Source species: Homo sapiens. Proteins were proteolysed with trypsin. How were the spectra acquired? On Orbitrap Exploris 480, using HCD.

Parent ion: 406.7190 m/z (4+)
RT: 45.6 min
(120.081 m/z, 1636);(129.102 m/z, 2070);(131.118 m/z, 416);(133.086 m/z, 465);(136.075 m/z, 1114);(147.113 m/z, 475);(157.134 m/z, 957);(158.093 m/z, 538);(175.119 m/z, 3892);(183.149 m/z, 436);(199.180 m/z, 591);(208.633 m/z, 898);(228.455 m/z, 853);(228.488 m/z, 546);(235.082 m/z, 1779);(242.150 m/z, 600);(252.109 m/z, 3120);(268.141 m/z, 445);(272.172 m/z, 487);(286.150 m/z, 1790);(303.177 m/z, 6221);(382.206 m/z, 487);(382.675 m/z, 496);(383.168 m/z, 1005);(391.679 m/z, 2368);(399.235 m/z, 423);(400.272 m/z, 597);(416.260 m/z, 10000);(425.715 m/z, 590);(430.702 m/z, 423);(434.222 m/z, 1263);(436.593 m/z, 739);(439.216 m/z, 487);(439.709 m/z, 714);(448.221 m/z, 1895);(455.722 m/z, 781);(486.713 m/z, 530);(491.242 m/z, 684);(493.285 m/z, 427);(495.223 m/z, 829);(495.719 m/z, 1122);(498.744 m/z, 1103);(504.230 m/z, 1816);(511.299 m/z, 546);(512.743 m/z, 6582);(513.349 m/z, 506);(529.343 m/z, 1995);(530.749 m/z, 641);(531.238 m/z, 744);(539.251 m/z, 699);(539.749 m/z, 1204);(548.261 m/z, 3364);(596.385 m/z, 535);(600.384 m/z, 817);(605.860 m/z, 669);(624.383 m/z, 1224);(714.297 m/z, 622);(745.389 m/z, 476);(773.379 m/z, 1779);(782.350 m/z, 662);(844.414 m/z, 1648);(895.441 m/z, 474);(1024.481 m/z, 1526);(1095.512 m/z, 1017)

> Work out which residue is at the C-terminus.
Arginine, i.e. R.

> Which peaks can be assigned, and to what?
158.093 (y1-NH3); 175.119 (y1); 208.633 (y3^2); 235.082 (b2-NH3); 242.150 (internal LQ); 252.109 (b2); 286.150 (y2-NH3); 303.177 (y2); 382.675 (b7-H2O^2); 383.168 (b7-NH3^2); 391.679 (b7^2); 399.235 (y3-NH3); 416.260 (y3); 439.216 (b8-H2O^2); 439.709 (b8-NH3^2); 448.221 (b8^2); 504.230 (b9-NH3^2); 512.743 (b9^2); 529.343 (y4); 539.251 (b10-H2O^2); 539.749 (b10-NH3^2); 548.261 (b10^2); 600.384 (y5); 782.350 (b7); 895.441 (b8); 1024.481 (b9); 1095.512 (b10)

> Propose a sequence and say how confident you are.
NHGTRESLEALLQR
Estimated confidence: 99%

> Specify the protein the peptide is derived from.
Pre-mRNA-processing factor 6 (PRPF6, O94906), residues 586 to 599.

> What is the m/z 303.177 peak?
m/z 303.177 is assigned as y2, that is, the last 2 residues (QR), charge 1+.

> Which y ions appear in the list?
y1, y2, y3, y4 and y5.